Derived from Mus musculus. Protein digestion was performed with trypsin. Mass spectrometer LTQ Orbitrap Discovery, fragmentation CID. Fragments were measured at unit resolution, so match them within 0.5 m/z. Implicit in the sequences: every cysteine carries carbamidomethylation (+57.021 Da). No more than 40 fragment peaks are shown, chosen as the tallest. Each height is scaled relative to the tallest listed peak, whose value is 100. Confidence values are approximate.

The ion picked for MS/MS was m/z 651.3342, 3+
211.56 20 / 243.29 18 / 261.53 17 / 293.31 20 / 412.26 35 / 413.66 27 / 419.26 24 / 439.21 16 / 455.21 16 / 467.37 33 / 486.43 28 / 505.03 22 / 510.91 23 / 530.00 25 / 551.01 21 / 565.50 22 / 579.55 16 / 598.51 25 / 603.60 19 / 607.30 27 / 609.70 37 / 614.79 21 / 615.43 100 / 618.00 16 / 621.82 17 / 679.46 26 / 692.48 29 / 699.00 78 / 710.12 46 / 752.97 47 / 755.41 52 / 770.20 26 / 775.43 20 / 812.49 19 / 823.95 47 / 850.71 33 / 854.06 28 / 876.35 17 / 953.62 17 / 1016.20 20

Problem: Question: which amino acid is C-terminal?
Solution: Arginine, written R.

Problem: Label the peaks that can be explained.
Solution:
710.12  y6
412.26  y7++ +L
699.00  y13++
755.41  y14++ +L
530.00  b10++
565.50  b11++ +A
621.82  b12++ +L
679.46  b13++ +D
752.97  b14++ +F
854.06  b16++ +SD
876.35  y16++ or y8-H2O

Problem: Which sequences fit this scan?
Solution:
1. ISELLGMDKAALDFSDAR, probability 0.99

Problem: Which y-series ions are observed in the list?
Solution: y6, y7, y13 and y14.